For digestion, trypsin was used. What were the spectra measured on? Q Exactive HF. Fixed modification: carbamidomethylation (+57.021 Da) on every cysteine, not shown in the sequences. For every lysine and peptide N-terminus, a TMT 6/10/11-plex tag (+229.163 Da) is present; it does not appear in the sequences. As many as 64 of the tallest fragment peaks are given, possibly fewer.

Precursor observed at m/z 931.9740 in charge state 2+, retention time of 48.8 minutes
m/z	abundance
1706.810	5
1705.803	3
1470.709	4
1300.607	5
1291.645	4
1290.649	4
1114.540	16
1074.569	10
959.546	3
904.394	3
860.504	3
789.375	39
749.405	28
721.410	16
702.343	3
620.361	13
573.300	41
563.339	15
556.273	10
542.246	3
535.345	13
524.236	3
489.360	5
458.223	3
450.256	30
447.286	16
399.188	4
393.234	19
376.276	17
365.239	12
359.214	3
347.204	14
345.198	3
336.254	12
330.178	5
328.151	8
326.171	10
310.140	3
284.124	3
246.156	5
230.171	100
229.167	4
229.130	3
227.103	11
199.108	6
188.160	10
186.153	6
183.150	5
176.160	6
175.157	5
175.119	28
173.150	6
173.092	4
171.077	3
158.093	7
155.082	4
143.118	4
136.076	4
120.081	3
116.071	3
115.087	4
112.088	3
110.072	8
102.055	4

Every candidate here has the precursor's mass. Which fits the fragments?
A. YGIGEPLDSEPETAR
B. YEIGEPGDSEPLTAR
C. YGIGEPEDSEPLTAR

The answer is YGIGEPLDSEPETAR, option A.

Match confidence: confident
Ion assignments: y1 = 175.119, y2 = 246.156, y3 = 347.204, y5 = 573.300, y6 = 702.343, y7 = 789.375, y8 = 904.394, y10 = 1114.540, y12 = 1300.607, y14 = 1470.709, b1 = 393.234, b2 = 450.256, b3 = 563.339, b4 = 620.361, b5 = 749.405, b7 = 959.546, b8 = 1074.569, b10 = 1290.649, y1-NH3 = 158.093, y2-NH3 = 229.130, y3-NH3 = 330.178, y5-NH3 = 556.273, a1 = 365.239, a3 = 535.345, a5 = 721.410, internal TA-H2O = 155.082, internal TA = 173.092, internal EP-CO = 199.108, internal EP = 227.103, internal GEP = 284.124, internal PET-H2O = 310.140, internal PLD = 326.171, internal PET = 328.151, internal PETA = 399.188, internal PLDSE = 542.246, E immonium = 102.055, R-NH3 immonium = 112.088, Y immonium = 136.076, whole tag = 230.171, b10 iso1 = 1291.645